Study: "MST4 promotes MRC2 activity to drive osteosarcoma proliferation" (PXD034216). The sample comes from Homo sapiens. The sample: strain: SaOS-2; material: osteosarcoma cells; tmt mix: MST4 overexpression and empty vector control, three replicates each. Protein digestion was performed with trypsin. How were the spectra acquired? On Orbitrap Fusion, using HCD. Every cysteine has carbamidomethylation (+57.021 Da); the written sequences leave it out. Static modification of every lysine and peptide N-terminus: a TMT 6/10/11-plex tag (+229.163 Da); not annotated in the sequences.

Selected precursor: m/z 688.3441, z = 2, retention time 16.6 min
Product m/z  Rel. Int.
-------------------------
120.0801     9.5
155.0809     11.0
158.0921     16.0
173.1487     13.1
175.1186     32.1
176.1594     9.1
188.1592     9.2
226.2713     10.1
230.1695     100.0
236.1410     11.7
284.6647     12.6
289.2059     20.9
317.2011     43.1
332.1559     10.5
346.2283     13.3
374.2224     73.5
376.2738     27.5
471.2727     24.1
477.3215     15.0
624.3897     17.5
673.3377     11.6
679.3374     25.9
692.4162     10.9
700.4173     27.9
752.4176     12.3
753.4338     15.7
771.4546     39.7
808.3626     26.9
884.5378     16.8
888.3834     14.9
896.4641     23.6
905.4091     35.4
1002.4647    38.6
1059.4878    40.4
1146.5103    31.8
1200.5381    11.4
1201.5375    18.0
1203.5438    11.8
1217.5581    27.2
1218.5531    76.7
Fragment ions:
- 230.1695: whole tag
- 374.2224: b2
- 317.2011: b1
- 1059.4878: y11
- 1002.4647: y10
- 905.4091: y9
- 175.1186: y1
- 808.3626: y8
- 679.3374: precursor-H2O^2+
- 471.2727: b3
- 896.4641: b8
- 289.2059: a1
- 158.0921: y1-NH3
- 888.3834: y9-NH3
- 346.2283: a2
- 752.4176: b6
- 155.0809: int. GP
- 332.1559: y3-NH3
Possible sequences:
* SGPPPSSGMSSR | 0.99
Elemental formula: C53[13C]4H95N16[15N]O20S
Bond coverage: 7 of 11
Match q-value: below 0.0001
Protein match: RNA-binding protein 12 (RBM12, Q9NTZ6)
Taxon: Homo sapiens
Observed mass: 1374.674 Da